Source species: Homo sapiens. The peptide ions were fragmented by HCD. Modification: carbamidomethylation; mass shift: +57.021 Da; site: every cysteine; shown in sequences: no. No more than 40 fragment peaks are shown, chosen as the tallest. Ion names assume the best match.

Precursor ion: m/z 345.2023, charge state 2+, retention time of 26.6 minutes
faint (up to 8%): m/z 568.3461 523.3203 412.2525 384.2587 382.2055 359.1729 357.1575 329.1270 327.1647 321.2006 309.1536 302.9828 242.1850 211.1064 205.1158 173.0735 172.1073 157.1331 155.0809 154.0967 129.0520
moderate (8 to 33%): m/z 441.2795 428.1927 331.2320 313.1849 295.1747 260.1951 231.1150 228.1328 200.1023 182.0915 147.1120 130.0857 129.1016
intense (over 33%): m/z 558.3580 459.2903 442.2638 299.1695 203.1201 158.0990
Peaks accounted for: 147.1120 is y1+; 260.1951 is y2+; 331.2320 is y3+; 459.2903 is y4+; 558.3580 is y5+; 231.1150 is b2+; 359.1729 is b3+; 129.1016 is y1-H2O+; 130.0857 is y1-NH3+; 242.1850 is y2-H2O+; 441.2795 is y4-H2O+; 442.2638 is y4-NH3+; 203.1201 is a2+; 172.1073 is internal-QA-CO; 200.1023 is internal-QA; 228.1328 is internal-VQ; 299.1695 is internal-VQA; 313.1849 is internal-QAI; 412.2525 is internal-VQAI
Rank 1: MVQAIK
Match probability: 0.50
Alternative assignments: MVQALK, 0.50
Leucine and isoleucine cannot be told apart here.